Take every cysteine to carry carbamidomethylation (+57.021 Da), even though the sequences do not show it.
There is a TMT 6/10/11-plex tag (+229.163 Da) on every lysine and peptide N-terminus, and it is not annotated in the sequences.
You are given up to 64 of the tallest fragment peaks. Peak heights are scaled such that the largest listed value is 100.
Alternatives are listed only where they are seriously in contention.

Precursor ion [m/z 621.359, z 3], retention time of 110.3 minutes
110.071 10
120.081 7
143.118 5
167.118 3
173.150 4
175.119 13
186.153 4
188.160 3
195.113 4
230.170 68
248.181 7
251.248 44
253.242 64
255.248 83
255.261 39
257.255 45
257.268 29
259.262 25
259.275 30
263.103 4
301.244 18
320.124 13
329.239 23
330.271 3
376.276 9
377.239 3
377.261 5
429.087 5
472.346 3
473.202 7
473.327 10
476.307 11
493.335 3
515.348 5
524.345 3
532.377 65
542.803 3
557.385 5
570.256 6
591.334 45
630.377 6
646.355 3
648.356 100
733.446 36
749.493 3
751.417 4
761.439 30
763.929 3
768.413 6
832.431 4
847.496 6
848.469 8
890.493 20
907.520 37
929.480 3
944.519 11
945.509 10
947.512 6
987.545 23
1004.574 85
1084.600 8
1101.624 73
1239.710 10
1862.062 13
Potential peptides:
- VFDGIPPPYDKR (secure)
Modified residues: only the fixed ones
Calculated mass: 1861.0504 Da
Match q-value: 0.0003
Protein: Large ribosomal subunit protein uL13 (A0A3Q2GHB8)
Residues: 84-95
Taxon: Cyprinodon variegatus
Peak assignments: 175.119: y(1) | 532.377: y(2) | 907.520: y(5) | 1004.574: y(6) | 1101.624: y(7) | 329.239: b(1) | 476.307: b(2) | 591.334: b(3) | 648.356: b(4) | 761.439: b(5) | 515.348: y(2)-NH3 | 630.377: y(3)-NH3 | 890.493: y(5)-NH3 | 987.545: y(6)-NH3 | 1084.600: y(7)-NH3 | 542.803: y(7)-NH3^2+ | 301.244: a(1) | 733.446: a(5) | 1862.062: precursor | 167.118: int. PP-CO | 195.113: int. PP | 263.103: int. FD | 320.124: int. FDG | 473.202: int. PPYD | 570.256: int. PPPYD | 120.081: immonium F | 230.170: tag ion

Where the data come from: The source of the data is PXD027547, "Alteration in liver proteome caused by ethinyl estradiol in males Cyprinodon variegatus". Species sampled: Cyprinodon variegatus. Liver proteins extracted in urea/thiourea/CHAPS by sonication, acetone precipitated, trypsin digested, TMT10-plex labelled, pooled, high-pH reversed-phase fractionated into 8 fractions; nanoLC (EASY-nLC) ESI-MS/MS on LTQ Orbitrap Elite. Sample details: run type: fraction series; material: liver; sex: male; TMT mix: 5 ethinyl estradiol 100 ng/L pools and 5 solvent control (DMSO) pools; time: 7 days exposure. The protease used was trypsin. Instrument for these spectra: LTQ Orbitrap Elite.